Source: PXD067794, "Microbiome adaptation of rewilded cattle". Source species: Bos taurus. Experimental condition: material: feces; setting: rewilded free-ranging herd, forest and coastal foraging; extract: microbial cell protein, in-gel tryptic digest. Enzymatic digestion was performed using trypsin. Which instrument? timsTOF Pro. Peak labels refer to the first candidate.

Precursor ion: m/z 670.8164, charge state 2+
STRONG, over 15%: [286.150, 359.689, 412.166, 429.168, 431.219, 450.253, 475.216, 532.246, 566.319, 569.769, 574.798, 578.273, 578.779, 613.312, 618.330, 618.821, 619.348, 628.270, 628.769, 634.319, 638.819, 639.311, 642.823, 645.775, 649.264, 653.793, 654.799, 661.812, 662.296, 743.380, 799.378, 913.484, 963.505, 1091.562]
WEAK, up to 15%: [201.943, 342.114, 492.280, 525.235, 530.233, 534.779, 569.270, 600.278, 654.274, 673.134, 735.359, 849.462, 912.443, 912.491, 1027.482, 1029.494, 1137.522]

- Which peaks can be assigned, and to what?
  450.253 = y3, 613.312 = y4, 799.378 = y6, 912.443 = y7, 1027.482 = y8, 578.273 = y9 2+, 429.168 = b4, 1137.522 = y9-H2O, 569.270 = y9-H2O 2+, 569.769 = y9-NH3 2+, 525.235 = b5-NH3, 654.274 = b6-NH3, 1029.494 = b9-H2O, 286.150 = a3, 638.819 = prec-CH4SO 2+, 661.812 = prec-H2O 2+, 662.296 = prec-NH3 2+

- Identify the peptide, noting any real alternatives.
  1. GQQDLEGYRM[Oxidation]K | 99%

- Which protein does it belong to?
  Complement C4 (C4, P01030), residues 1602 to 1612 (other genes whose proteins hold it: 1).